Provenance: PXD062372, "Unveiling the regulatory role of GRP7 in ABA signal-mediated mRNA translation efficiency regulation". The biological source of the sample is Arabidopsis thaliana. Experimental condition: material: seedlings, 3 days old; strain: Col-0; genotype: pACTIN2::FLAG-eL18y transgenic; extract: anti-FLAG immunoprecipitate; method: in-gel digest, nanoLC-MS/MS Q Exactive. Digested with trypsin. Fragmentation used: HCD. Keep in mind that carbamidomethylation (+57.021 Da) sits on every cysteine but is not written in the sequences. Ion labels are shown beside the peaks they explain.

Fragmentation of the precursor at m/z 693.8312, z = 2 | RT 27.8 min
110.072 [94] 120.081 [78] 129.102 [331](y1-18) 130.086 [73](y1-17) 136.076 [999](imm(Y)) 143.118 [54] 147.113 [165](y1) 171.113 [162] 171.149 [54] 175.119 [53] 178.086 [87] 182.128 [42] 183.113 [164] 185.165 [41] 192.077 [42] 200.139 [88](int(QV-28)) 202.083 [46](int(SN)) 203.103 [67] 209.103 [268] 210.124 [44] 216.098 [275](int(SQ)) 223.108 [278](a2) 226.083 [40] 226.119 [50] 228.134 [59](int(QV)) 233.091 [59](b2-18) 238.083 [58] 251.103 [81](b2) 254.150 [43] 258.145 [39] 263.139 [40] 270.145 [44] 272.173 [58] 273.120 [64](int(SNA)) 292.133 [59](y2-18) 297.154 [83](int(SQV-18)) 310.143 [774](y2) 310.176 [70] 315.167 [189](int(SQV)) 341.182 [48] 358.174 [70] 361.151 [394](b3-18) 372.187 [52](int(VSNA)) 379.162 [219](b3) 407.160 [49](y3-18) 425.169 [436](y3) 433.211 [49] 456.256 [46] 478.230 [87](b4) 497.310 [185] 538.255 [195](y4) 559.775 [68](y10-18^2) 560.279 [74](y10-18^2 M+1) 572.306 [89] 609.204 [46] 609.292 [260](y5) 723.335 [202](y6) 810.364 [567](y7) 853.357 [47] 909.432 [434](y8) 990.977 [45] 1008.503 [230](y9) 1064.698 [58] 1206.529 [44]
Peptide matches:
* YSQVVSNALDM[Dioxidation]K - 0.90
PTMs: dioxidation on M11; Calculated monoisotopic mass: 1385.6497 Da; Error: -1.3 ppm; Intensity explained: 74%; Backbone bonds with an ion: 10 of 11; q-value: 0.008; Stretches of unproven order: Y1-S2